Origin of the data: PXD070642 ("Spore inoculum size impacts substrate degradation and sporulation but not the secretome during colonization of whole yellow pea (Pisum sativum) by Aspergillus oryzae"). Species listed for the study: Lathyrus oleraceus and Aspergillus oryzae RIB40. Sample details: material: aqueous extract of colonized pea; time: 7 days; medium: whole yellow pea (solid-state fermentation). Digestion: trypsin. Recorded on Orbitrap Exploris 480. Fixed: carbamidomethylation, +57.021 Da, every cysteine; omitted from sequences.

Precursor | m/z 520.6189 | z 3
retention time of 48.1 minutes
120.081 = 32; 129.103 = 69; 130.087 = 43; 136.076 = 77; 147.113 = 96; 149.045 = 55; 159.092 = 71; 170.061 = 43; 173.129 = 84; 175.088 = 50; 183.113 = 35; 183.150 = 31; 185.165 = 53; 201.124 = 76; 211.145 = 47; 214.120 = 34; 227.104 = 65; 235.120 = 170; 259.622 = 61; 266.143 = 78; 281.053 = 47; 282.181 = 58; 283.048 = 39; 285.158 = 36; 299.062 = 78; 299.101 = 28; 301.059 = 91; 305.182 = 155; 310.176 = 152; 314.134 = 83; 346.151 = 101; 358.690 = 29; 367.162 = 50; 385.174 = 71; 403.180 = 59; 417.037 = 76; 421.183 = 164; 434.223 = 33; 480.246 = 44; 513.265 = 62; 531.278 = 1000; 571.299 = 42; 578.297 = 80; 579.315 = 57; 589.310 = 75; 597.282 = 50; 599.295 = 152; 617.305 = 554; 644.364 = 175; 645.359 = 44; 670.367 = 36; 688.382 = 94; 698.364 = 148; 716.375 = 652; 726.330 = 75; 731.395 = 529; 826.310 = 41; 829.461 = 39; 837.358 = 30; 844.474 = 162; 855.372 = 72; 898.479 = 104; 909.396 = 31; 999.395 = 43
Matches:
- KVLAATMNSLASPEK (fairly high, 90%)
Modified residues: none; Error: -2.6 ppm; Explained intensity: 49%; Cleavages seen: 5 of 14; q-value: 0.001; Protein match: DUF3527 domain protein (KIW84_034353, A0A9D4Y3S3); Position in protein: 538-552; Measured neutral mass: 1558.835 Da; Order not shown by the fragments: V2-N8, A11-E14
Fragment ions: y_1-H2O at 129.103 | y_1-NH3 at 130.087 | y_1 at 147.113 | int. SL-CO at 173.129 | int. SL-H2O at 183.113 | int. SL at 201.124 | b_2-NH3 at 211.145 | int. PE at 227.104 | y_5++ at 266.143 | int. SPE at 314.134 | int. ASPE at 385.174 | y_5-H2O at 513.265 | y_5 at 531.278 | y_6 at 644.364 | b_14-H2O++ at 698.364 | y_14++ at 716.375 | y_7 at 731.395 | b_8 at 829.461 | b_9-H2O at 898.479